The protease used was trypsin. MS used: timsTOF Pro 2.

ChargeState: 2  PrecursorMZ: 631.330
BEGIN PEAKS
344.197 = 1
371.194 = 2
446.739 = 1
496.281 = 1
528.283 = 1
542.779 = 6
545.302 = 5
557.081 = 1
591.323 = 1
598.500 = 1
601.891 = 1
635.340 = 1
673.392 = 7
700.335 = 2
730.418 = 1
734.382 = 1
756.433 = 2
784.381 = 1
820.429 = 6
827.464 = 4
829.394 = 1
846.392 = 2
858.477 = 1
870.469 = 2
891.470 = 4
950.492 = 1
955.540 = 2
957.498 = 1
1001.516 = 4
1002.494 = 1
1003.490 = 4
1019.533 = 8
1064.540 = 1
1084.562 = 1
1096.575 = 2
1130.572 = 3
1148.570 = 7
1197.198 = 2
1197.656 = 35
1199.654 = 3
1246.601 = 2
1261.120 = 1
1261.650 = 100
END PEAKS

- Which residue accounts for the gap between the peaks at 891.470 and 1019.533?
  The distance between the peaks is 128.063, which fits the residue mass of glutamine (Q), 128.059.

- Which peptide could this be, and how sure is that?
  1. LEQAM[Oxidation]KEIQR, confident

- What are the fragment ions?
  - 371.19: b3
- 528.28: y4-NH3
- 545.30: y4
- 673.39: y5
- 700.34: b6-NH3
- 756.43: y6-CH4SO
- 820.43: y6
- 846.39: b7
- 891.47: y7
- 1001.52: y8-H2O
- 1002.49: y8-NH3
- 1019.53: y8
- 1130.57: y9-H2O
- 1148.57: y9
- 1261.65: prec

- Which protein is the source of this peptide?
  Nucleoprotein TPR (TPR, P12270), residues 458 to 467.